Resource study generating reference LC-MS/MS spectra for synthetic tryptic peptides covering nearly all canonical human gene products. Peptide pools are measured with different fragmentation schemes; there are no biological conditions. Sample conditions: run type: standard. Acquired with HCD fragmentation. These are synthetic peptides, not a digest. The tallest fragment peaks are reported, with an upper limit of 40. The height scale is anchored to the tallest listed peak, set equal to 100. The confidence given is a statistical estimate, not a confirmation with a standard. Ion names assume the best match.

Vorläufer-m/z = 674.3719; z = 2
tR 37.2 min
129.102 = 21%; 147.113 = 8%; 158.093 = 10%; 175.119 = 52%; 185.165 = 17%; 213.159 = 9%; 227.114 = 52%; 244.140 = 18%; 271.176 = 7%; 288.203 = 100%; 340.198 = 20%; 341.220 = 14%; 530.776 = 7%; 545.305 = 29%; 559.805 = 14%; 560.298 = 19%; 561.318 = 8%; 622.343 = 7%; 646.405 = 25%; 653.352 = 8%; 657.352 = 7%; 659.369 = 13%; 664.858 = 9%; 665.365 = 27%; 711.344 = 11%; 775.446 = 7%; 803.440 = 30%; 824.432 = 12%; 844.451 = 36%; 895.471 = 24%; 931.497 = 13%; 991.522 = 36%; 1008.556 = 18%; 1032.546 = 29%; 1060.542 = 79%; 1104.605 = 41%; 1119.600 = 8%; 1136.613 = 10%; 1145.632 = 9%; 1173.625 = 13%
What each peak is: y1 +R at 175.119, y2 +I at 288.203, y4 +QE at 545.305, y7 +GLE at 844.451, y8 +F at 991.522, y9 +L at 1104.605, b2 +SR at 244.140, b5 +LFG at 561.318, b7 +LE at 803.440, b8 +Q at 931.497, b9 +E at 1060.542, b9++ at 530.776, b10 +I at 1173.625, y1-NH3 at 158.093, y2-NH3 at 271.176, y10-NH3++ at 622.343, b2-NH3 at 227.114, b3-NH3 at 340.198, a7 at 775.446, a9 at 1032.546, a10 at 1145.632, p-H2O++ at 665.365
ID: SRLFGLEQEIR
Confidence: 0.99
Close rivals: none
Formula: C59H98N18O18
Calculated mass: 1346.7306 Da
Precursor neutral mass: 1346.729 Da
Probable co-eluting peptide: LVQLAIC[+57.0215]KFEK, charge 2, m/z 674.89; its peaks: y1 at 147.113, b2 at 213.159, b3 at 341.220, y5 at 711.344, y6 at 824.432, y7 at 895.471, y8 at 1008.556, y9 at 1136.613